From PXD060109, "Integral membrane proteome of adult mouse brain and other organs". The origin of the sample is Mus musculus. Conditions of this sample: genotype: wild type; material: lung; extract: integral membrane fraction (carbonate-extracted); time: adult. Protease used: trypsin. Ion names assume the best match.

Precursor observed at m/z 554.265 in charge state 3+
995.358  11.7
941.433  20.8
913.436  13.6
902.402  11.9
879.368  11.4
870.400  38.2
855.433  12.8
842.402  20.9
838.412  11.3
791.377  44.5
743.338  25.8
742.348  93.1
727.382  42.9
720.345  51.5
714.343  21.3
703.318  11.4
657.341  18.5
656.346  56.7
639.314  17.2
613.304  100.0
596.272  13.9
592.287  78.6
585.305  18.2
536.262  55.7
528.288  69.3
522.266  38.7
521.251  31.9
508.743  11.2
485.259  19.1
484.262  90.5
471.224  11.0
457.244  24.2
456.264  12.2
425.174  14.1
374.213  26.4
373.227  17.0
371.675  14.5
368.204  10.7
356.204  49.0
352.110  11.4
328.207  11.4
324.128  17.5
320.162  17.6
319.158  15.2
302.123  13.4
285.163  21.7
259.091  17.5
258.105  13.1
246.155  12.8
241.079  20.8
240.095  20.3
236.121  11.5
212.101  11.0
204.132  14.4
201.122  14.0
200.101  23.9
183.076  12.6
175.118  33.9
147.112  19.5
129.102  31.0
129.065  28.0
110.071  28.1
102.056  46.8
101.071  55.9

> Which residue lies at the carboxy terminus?
It is arginine (R).

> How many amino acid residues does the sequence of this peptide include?
Peptide length = 14 residues.

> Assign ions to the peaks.
ion	m/z
y1 +R	175.118
y2 +A	246.155
y3 +Q	374.213
y4 +M[Oxidation]	521.251
y5 +A	592.287
y6 +Q	720.345
y7 +A	791.377
b2 +RQ	285.163
b3 +A	356.204
b4 +Q	484.262
b5 +E	613.304
b6 +E	742.348
b6++	371.675
b7 +Q	870.400
b8 +A	941.433
b8++	471.224
y5-CH4SO	528.288
y6-CH4SO	656.346
y6-NH3	703.318
y7-CH4SO	727.382
y8-NH3	902.402
b5-NH3	596.272
a3	328.207
a4	456.264
a5	585.305
int QA	200.101
int EE-H2O	241.079
int EE	259.091
immonium Q	101.071
immonium E	102.056

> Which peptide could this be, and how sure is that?
RQAQEEQAQAM[Oxidation]QAR, confident